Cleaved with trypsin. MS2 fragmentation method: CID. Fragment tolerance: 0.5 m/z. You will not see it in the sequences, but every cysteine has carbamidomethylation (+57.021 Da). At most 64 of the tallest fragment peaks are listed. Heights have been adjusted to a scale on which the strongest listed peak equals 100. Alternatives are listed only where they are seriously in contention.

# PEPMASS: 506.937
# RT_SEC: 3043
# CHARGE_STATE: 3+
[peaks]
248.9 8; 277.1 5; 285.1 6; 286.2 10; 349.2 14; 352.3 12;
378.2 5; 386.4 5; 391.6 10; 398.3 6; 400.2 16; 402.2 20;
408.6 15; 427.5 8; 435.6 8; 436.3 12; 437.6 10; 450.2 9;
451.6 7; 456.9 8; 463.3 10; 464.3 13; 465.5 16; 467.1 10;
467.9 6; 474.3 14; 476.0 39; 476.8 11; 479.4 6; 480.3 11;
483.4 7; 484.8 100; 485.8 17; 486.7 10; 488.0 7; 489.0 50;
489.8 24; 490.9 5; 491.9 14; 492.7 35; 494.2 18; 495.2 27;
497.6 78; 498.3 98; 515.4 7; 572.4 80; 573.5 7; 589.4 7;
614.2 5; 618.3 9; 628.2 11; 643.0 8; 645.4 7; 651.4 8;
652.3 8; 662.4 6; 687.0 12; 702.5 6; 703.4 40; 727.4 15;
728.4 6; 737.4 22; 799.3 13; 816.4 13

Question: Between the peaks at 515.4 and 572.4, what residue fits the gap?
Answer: The gap is 57.0, which matches glycine (G), residue mass 57.0.

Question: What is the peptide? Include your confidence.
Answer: {"SKADQDK[Carbamyl]MGIALAK": "90%"}

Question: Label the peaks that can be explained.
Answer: 352.3 is y7 2+, 402.2 is b4 or y4, 408.6 is b7 2+, 474.3 is b8 2+, 495.2 is y9 2+, 498.3 is y5-NH3, 515.4 is y5, 572.4 is y6, 573.5 is y6 iso1, 628.2 is b6-NH3, 645.4 is b6, 651.4 is b12 2+, 687.0 is b13 2+, 703.4 is y7, 816.4 is b7